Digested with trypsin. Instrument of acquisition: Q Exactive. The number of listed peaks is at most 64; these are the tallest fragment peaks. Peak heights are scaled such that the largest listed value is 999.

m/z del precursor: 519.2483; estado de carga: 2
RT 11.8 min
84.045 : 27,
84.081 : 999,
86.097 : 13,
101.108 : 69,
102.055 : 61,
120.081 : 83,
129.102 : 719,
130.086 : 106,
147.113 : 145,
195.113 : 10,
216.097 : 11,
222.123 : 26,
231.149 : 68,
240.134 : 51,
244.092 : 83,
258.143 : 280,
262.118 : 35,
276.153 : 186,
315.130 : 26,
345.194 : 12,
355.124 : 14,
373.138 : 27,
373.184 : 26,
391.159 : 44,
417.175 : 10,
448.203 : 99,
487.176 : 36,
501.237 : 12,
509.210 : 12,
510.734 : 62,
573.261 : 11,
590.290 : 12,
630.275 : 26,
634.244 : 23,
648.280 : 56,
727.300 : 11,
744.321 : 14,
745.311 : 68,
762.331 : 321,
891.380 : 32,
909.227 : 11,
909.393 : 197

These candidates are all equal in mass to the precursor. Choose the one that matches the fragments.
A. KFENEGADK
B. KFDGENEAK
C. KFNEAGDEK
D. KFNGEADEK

KFNEAGDEK, choice C. The matched b and y ions number 4 for A, 5 for B, 8 for C and 6 for D.

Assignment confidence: 0.99
Peaks accounted for: {"imm. E-H2O": 84.045, "imm. K-NH3": 84.081, "a1": 101.108, "imm. E": 102.055, "imm. F": 120.081, "y1-H2O": 129.102, "y1-NH3": 130.086, "y1": 147.113, "internal-NE-CO": 216.097, "internal-NE": 244.092, "y2-H2O": 258.143, "internal-FN": 262.118, "y2": 276.153, "internal-NEA": 315.130, "b3-NH3": 373.184, "internal-FNE": 391.159, "y4": 448.203, "b4-H2O": 501.237, "precursor-NH3 2+": 510.734, "b5-NH3": 573.261, "b5": 590.290, "y6-H2O": 630.275, "y6": 648.280, "b7-H2O": 744.321, "b7-NH3": 745.311, "b7": 762.331, "b8": 891.380, "y8": 909.393}